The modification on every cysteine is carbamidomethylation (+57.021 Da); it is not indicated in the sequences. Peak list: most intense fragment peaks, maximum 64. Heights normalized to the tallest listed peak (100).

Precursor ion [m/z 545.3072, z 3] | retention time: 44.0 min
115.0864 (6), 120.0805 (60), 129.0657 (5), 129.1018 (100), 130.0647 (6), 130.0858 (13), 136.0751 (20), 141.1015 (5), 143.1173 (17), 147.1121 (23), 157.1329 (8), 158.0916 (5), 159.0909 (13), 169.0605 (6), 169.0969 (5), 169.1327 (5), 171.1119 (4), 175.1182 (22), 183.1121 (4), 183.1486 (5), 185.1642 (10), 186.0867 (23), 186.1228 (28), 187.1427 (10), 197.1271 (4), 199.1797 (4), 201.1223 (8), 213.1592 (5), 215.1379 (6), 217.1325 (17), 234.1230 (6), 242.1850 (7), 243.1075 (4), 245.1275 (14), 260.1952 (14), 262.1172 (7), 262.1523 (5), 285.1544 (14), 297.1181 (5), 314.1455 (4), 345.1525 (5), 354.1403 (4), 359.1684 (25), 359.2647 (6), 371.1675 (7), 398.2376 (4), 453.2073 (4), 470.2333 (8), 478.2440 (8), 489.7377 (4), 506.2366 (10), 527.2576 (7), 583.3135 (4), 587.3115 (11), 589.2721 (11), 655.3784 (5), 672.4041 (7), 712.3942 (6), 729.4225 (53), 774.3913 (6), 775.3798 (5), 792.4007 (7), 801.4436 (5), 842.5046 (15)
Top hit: GKPFNFTIGQGQVIK, probability 99%
Chemical formula: C76H120N20O20; Calculated mass: 1632.8988 Da; Bonds covered: 7 of 14; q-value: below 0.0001; Protein match: peptidylprolyl isomerase (PTTT1_LOCUS36602, A0A8J9X4R7); Position in protein: 63-77; Protein's organism: Phaeodactylum tricornutum; Order taken from the database: G1-K2, P3-T7, Q10-Q12
Annotated peaks: {"y(1)-H2O": 129.1018, "immonium F": 120.0805, "y(7)": 729.4225, "b(2)": 186.1228, "int. PFN": 359.1684, "y(1)": 147.1121, "y(8)": 842.5046, "int. GQV": 285.1544, "y(2)": 260.1952, "y(1)-NH3": 130.0858, "int. PFNF": 506.2366, "y(6)": 672.4041, "int. GQGQ": 371.1675, "y(2)-H2O": 242.1850, "b(7)": 792.4007, "b(5)-NH3": 527.2576, "y(7)-NH3": 712.3942, "y(3)": 359.2647, "b(7)-H2O": 774.3913, "b(7)-NH3": 775.3798, "y(6)-NH3": 655.3784, "b(2)-NH3": 169.0969, "int. GQVI": 398.2376, "int. GQG": 243.1075, "int. QGQ": 314.1455}

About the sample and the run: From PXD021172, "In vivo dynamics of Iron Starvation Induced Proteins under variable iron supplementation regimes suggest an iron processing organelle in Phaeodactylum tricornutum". Species of origin: Phaeodactylum tricornutum. Sample conditions: material: cells. The proteins had been digested by trypsin. Instrument used: Q Exactive Plus.